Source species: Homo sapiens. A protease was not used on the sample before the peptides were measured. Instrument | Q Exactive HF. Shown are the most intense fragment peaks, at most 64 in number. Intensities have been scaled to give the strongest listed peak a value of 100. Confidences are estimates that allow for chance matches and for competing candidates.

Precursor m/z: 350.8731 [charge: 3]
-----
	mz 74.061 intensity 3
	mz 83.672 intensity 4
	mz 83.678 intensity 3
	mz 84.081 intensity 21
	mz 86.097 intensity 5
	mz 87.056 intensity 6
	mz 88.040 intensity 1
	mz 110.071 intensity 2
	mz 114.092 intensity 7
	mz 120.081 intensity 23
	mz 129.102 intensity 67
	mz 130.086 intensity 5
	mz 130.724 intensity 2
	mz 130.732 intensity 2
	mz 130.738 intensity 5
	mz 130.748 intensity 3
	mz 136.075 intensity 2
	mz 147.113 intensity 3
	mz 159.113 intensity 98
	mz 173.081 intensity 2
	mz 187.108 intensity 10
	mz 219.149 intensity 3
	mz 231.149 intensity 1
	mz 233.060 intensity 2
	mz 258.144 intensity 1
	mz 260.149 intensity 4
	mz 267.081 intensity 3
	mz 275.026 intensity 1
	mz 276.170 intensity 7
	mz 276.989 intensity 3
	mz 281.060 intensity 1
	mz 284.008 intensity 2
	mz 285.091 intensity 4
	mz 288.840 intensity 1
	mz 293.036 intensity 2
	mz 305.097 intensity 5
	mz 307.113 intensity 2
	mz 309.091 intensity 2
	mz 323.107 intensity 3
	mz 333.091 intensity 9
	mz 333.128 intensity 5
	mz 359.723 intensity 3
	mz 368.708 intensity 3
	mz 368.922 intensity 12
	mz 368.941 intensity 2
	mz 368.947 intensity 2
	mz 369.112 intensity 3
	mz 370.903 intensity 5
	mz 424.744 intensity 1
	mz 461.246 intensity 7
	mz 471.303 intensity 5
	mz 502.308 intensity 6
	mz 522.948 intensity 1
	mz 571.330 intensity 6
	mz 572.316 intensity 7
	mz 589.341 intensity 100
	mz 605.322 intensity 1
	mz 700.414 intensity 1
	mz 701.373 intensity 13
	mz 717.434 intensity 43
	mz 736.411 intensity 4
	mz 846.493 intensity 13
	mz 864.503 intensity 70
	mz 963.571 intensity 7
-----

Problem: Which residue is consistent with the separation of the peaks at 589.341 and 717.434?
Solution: Taking the difference yields 128.093, in agreement with lysine (K), residue mass 128.095.

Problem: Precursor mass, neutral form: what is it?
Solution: The calculation (m/z − 1.00728) × 3 returns 1049.597 Da.

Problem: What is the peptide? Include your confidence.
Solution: SVFKSARQK [very high]

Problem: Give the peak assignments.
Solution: {"74.061": "y1(2+)", "84.081": "imm(K-NH3)", "120.081": "imm(F)", "129.102": "y1-H2O", "130.086": "y1-NH3", "147.113": "y1", "159.113": "a2", "187.108": "b2", "258.144": "y2-NH3", "276.170": "FK internal", "288.840": "y7(3+)", "502.308": "y4", "571.330": "y5-H2O", "572.316": "y5-NH3", "589.341": "y5", "700.414": "y6-NH3", "717.434": "y6", "846.493": "y7-H2O", "864.503": "y7", "963.571": "y8"}